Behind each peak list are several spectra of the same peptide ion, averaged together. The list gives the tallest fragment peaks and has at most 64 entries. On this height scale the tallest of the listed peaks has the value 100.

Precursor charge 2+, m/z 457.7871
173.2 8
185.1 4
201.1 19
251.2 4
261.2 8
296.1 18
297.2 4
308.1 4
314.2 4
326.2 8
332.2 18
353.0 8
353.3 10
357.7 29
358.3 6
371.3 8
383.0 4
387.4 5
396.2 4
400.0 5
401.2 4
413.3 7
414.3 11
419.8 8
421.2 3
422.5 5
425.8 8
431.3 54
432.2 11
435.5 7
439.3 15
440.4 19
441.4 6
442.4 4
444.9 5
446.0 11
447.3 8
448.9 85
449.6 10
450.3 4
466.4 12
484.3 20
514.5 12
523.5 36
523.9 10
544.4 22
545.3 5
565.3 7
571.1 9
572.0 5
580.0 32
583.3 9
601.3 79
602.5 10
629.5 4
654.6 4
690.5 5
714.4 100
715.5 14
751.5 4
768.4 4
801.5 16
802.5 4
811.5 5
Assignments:
- 261.2: y2 +NK
- 332.2: y3 +A
- 431.3: y4 +V
- 544.4: y5 +I
- 601.3: y6 +G
- 714.4: y7 +L
- 357.7: y7^2
- 801.5: y8 +S
- 201.1: b2 +LS
- 371.3: b4 +LG
- 484.3: b5 +I
- 583.3: b6 +V
- 768.4: b8 +AN
- 296.1: b3-H2O
- 353.3: b4-H2O
- 565.3: b6-H2O
- 751.5: b8-NH3
- 173.2: a2
- 448.9: precursor-H2O^2
- 432.2: y4 M+1
- 545.3: y5 M+1
- 715.5: y7 M+1
- 802.5: y8 M+1
Possible identities:
#1 LSLGIVANK - 99%
Mods: none
Elemental formula: C41H75N11O12
Theoretical neutral mass: 913.5597 Da
Backbone bonds with an ion: 8 of 8
Residues whose order the peaks leave open: none

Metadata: The sample was prepared from Schizosaccharomyces pombe. Fragmented using CID. The fragment scans are low resolution (about ±0.5 m/z).